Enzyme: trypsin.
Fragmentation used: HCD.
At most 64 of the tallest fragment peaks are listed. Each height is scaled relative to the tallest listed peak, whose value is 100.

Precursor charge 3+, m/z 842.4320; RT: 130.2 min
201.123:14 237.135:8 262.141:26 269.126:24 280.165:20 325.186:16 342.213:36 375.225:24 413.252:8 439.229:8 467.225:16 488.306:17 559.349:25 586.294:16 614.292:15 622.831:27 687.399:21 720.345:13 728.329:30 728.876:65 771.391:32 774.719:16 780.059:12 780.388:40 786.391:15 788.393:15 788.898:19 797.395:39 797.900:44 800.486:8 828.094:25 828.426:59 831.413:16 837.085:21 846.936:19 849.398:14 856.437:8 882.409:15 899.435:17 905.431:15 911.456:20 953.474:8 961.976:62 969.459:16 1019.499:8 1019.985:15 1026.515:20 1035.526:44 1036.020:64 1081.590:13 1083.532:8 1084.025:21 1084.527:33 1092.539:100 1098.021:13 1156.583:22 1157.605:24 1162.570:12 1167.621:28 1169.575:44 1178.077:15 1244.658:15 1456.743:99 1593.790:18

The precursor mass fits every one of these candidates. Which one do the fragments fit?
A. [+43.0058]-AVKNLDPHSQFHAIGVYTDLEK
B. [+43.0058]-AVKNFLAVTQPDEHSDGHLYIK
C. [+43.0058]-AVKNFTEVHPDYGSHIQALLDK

The answer is [+43.0058]-AVKNFTEVHPDYGSHIQALLDK, option C. Matched b and y fragment ions: 4 for A, 10 for B and 21 for C.

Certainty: good
Annotation:
237.14: internal VH
262.14: y2
325.19: b3-NH3
342.21: b3
375.23: y3
439.23: b4-NH3
467.23: internal TEVH
488.31: y4
559.35: y5
586.29: b5-NH3
622.83: y11^2+
687.40: y6
728.88: y13^2+
771.39: y20^3+
788.39: y14-H2O^2+
788.90: y14-NH3^2+
797.40: y14^2+
797.90: y14^2+ isotope
800.49: y7
846.94: y15^2+
911.46: y16^2+
953.47: y17-NH3^2+
961.98: y17^2+
1019.50: b18^2+
1026.52: y18-H2O^2+
1035.53: y18^2+
1036.02: y18^2+ isotope
1081.59: y10
1083.53: y19-H2O^2+
1084.03: y19-NH3^2+
1084.53: y19-NH3^2+ isotope
1092.54: y19^2+
1156.58: y20^2+
1244.66: y11
1456.74: y13
1593.79: y14